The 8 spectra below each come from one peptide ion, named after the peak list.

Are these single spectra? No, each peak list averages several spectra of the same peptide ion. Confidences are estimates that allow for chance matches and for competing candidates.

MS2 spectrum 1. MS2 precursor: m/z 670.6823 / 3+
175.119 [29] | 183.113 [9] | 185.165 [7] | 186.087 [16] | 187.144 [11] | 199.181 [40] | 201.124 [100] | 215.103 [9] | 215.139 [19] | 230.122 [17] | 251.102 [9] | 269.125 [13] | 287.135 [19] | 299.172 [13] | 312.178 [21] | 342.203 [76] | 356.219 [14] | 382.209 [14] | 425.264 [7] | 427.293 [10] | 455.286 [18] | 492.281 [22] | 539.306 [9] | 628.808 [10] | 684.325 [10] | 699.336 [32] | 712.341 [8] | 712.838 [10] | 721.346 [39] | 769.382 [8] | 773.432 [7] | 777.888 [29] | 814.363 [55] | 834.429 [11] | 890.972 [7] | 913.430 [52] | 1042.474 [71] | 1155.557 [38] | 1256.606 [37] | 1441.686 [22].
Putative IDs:
* VELLIGQ(deam)TLEVDC(cam)NLHR (confidence 0.99)
Protein: Ecotin (eco, P23827)
Order not fixed by the main ion series: V1-L3, I5-Q7
Peak assignments: 201.124 = a2, 342.203 = b3, 1042.474 = y8, 814.363 = y6, 913.430 = y7, 1155.557 = y9, 1256.606 = y10, 699.336 = y5, 175.119 = y1, 312.178 = y2, 215.139 = int(TL), 455.286 = b4, 356.219 = int(ELL), 187.144 = int(TL-28), 427.293 = a4, 684.325 = y11-18(2+), 628.808 = y10(2+), 712.838 = y12-18(2+), 215.103 = int(VD), 539.306 = y4, 769.382 = y13-18(2+), 425.264 = y3

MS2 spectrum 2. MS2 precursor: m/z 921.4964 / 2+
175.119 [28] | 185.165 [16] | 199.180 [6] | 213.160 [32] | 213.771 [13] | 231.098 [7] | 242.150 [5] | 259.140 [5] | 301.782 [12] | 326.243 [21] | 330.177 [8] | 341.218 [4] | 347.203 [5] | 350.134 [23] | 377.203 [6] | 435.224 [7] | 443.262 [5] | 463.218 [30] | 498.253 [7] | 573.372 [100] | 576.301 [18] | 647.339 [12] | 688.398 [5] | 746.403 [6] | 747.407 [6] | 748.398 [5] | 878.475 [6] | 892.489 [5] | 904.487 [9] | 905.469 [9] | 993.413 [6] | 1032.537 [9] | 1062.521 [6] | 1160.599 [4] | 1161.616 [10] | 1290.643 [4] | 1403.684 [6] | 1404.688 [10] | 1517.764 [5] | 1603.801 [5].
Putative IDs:
* VILLN(deam)EQGEVVAAQTEK (confidence 0.90)
Protein: Xylulose kinase (xylB, P09099)
Order not fixed by the main ion series: V1-I2, N5-V10, A13-Q14, T15-K17
Peak assignments: 213.160 = b2, 326.243 = b3, 576.301 = y5, 185.165 = a2, 647.339 = y6, 377.203 = y3, 746.403 = y7, 1403.684 = y13, 242.150 = int(VAA), 341.218 = int(VVAA)

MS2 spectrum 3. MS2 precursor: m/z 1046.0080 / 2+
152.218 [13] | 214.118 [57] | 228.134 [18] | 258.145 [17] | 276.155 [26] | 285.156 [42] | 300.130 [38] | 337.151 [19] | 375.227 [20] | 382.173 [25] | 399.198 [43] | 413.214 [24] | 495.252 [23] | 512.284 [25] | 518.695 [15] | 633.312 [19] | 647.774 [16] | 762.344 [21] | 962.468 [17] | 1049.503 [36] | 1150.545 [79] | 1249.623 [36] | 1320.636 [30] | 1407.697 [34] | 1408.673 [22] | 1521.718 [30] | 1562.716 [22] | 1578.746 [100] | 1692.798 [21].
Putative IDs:
* VNANIGN(deam)SAVTSSIEEEVEK (confidence 0.95)
Protein: Phosphomethylpyrimidine synthase (thiC, P30136)
Order not fixed by the main ion series: V1-N2, G6-N7, S13-I14, E19-K20
Peak assignments: 1150.545 = y10, 214.118 = b2, 399.198 = b4, 285.156 = b3, 300.130 = int(NAN), 1249.623 = y11, 1049.503 = y9, 1407.697 = y13, 1320.636 = y12, 276.155 = y2, 512.284 = b5, 382.173 = b4-17, 413.214 = int(NANI), 495.252 = b5-17, 1562.716 = y15-17, 762.344 = y6, 1692.798 = y16, 375.227 = y3, 633.312 = y5, 228.134 = int(NI), 962.468 = y8, 258.145 = y2-18

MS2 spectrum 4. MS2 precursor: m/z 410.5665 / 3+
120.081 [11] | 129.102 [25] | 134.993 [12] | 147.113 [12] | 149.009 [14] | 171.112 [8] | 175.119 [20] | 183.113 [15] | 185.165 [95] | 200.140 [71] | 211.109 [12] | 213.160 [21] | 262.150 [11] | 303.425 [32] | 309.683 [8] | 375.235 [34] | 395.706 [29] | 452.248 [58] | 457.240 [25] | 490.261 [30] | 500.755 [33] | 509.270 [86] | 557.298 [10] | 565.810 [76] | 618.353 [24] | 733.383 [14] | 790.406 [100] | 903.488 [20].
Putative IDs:
* VLNLGDKDLSR (confidence 0.99)
Protein: Colicin I receptor (cirA, P17315)
Order not fixed by the main ion series: none
Peak assignments: 790.406 = y7, 185.165 = a2, 509.270 = y9(2+), 565.810 = y10(2+), 452.248 = y8(2+), 375.235 = y3, 500.755 = y9-17(2+), 490.261 = y4, 395.706 = y7(2+), 618.353 = y5, 213.160 = b2, 175.119 = y1, 903.488 = y8, 733.383 = y6, 262.150 = y2, 557.298 = y10-17(2+), 309.683 = y5(2+), 171.112 = int(LG)

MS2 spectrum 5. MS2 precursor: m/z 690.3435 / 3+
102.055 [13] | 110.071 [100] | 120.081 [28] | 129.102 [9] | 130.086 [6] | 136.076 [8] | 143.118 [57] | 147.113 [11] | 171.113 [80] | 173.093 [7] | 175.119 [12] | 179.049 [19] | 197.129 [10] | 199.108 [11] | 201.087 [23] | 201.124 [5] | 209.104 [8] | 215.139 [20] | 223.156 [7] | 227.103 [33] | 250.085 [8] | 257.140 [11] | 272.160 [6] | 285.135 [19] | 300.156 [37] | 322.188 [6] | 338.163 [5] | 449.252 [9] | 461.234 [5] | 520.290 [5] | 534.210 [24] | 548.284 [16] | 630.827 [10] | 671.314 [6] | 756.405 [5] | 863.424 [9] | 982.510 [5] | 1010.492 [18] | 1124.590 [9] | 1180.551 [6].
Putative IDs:
* VAEIPELHAVSEFIHFAC(cam) (confidence 0.90)
Protein: Adenylosuccinate lyase (purB, P0AB89)
Order not fixed by the main ion series: V1-A2, I4-H8, A9-I14, H15-F16
Peak assignments: 110.071 = immonium H, 171.113 = b2, 143.118 = a2, 300.156 = b3, 227.103 = int(PE), 120.081 = immonium F, 534.210 = y4, 201.087 = int(AE), 179.049 = y1, 285.135 = int(HF), 548.284 = int(PELHA), 102.055 = immonium E, 199.108 = int(PE-28), 257.140 = int(HF-28), 250.085 = y2, 209.104 = int(HA), 173.093 = int(AE-28), 1180.551 = y10, 322.188 = int(LHA), 272.160 = a3

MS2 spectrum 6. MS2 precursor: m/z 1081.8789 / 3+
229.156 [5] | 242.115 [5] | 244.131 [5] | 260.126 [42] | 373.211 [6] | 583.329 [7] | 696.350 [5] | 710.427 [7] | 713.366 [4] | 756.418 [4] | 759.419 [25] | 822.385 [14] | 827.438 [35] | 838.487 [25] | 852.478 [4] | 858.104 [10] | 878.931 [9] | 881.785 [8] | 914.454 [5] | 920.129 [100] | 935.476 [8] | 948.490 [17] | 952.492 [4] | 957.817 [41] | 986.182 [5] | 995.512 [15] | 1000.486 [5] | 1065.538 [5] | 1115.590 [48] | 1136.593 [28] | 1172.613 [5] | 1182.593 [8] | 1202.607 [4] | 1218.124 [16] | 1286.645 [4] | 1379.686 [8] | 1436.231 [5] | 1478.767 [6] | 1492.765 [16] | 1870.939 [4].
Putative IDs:
* VRQFLDGIADGPVPFRYPAGDYHADLLPGS (confidence 0.90)
Protein: Intermembrane phospholipid transport system ATP-binding protein MlaF (mlaF, P63386)
Order not fixed by the main ion series: V1-D6, G7-D10, P12-D21, A24-D25, P28-S30
Peak assignments: 1115.590 = b10, 260.126 = y3, 1136.593 = b21(2+), 759.419 = b6, 1492.765 = b27(2+), 1218.124 = b22(2+), 1379.686 = b25(2+), 373.211 = y4, 1436.231 = b26(2+), 242.115 = y3-18, 1172.613 = b11, 1286.645 = b23(2+)

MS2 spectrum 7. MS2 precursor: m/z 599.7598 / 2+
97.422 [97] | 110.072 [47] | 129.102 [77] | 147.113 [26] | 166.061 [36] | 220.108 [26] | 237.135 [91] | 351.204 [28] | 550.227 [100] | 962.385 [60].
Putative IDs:
* VHDEDHN(deam)GFK (confidence 0.90)
Order not fixed by the main ion series: D3-N7, G8-F9
Peak assignments: 550.227 = y9(2+), 237.135 = b2, 129.102 = y1-18, 962.385 = y8, 110.072 = immonium H, 351.204 = y3, 147.113 = y1

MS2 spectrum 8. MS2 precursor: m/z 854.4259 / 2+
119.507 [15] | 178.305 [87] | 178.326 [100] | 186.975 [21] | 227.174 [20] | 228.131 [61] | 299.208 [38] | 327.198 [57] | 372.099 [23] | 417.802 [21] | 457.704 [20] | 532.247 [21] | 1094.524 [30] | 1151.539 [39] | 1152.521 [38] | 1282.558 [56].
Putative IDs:
* VGAVVMGPYADLAEGMK (confidence 0.90)
Protein: ATP synthase subunit alpha (atpA, P0ABB0)
Order not fixed by the main ion series: V1-A3, P8-K17
Peak assignments: 228.131 = b3, 327.198 = b4, 1282.558 = y12, 1151.539 = y11, 299.208 = a4, 1094.524 = y10

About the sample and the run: Sample species: Escherichia coli. Fragment ions were generated by HCD.